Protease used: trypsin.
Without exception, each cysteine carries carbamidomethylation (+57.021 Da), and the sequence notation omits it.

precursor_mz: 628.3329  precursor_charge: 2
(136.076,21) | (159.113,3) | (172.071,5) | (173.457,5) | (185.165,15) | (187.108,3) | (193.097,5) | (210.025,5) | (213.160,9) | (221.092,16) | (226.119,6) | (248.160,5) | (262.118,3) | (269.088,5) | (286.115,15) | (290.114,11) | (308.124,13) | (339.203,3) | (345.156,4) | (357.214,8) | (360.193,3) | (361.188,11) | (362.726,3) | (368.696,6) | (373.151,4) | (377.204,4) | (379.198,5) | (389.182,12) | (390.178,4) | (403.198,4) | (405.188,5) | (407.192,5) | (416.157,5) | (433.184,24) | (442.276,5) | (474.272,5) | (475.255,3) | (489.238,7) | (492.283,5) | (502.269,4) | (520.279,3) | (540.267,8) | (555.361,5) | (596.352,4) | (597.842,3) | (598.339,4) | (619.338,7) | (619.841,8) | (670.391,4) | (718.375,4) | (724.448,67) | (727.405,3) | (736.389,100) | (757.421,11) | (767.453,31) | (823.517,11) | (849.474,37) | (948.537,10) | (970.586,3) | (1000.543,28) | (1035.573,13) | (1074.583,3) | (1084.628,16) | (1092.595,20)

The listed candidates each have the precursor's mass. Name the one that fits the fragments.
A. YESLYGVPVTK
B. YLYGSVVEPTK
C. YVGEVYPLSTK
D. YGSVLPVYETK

Option D.

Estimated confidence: 99%
Explained peaks: y2 248.160, y3 377.204, y4 540.267, y6 736.389, y6(2+) 368.696, y7 849.474, y8 948.537, y9 1035.573, y10 1092.595, b2 221.092, b3 308.124, b4 407.192, b5 520.279, y6-H2O 718.375, y10-H2O 1074.583, b3-H2O 290.114, b4-H2O 389.182, b5-H2O 502.269, a2 193.097, a4 379.198, a5 492.283, internal-SV-CO 159.113, internal-VL-CO 185.165, internal-SV 187.108, internal-VL 213.160, internal-GSVL 357.214, internal-PVY 360.193, internal-PVYE 489.238, Imm-Y 136.076